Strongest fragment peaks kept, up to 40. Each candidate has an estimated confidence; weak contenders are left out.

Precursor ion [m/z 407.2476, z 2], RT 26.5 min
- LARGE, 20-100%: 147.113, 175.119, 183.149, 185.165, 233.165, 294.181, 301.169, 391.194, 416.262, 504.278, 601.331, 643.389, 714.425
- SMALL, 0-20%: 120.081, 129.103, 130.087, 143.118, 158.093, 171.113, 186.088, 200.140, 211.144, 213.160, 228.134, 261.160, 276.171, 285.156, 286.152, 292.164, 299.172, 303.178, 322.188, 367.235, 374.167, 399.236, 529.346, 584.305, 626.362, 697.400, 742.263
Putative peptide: VANLIGAR (good)
Modifications: none
Precursor error: -7.6 ppm
Matched intensity: 31%
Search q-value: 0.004
Observed mass: 812.481 Da
Residues whose order the peaks leave open: G6-A7
Peak labels:
- y6+, 643.389
- y7+, 714.425
- y1+, 175.119
- y4+, 416.262
- a2+, 143.118
- y3+, 303.178
- y5+, 529.346
- b2+, 171.113
- b3+, 285.156
- y7-NH3+, 697.400
- y6-NH3+, 626.362
- y4-NH3+, 399.236
- y3-NH3+, 286.152
- y1-NH3+, 158.093
- internal ANL, 299.172

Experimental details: The sample under study is from Moorella thermoacetica ATCC 39073. Sample details: strain: ATCC 39073. Peptides were produced with trypsin as the protease. Measured on Orbitrap Fusion Lumos (HCD).